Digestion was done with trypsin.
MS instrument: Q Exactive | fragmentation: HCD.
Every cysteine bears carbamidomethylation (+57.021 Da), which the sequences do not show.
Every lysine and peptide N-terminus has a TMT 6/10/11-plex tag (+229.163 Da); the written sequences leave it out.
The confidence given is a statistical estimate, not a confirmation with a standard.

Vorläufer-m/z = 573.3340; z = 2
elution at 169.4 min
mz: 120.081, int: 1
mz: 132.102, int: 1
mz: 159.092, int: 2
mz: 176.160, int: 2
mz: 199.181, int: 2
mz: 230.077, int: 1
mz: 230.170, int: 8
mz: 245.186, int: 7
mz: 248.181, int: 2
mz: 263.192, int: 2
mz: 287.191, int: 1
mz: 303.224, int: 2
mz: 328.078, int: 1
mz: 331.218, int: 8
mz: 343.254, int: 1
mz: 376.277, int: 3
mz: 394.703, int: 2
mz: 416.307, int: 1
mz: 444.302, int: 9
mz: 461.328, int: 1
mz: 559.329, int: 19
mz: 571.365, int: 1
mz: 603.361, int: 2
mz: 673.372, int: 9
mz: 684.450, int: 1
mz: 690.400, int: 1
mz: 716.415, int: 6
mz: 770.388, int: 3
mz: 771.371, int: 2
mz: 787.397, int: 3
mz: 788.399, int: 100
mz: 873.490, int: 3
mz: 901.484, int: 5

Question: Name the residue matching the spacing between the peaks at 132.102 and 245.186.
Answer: For a gap of 113.084, the match is leucine or isoleucine (L/I), with residue mass 113.084.

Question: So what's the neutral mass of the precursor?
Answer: It is 1144.653 Da, since (m/z − 1.00728) × 2 gives that value.

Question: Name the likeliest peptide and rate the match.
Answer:
1. TLDNDILL | 0.99

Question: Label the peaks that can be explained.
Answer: 132.10 y1, 230.08 int DN, 230.17 intact tag, 245.19 y2, 303.22 a1, 331.22 b1, 416.31 a2, 444.30 b2, 559.33 b3, 673.37 b4, 770.39 b5-H2O, 771.37 b5-NH3, 788.40 b5, 873.49 a6, 901.48 b6

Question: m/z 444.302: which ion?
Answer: Identity of m/z 444.302: b2 - the first 2 residues (TL), charge 1+.

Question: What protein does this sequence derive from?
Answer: Trypsin-2 (PRSS2, P07478), residues 103 to 110 (not unique: other genes encoding it, 1).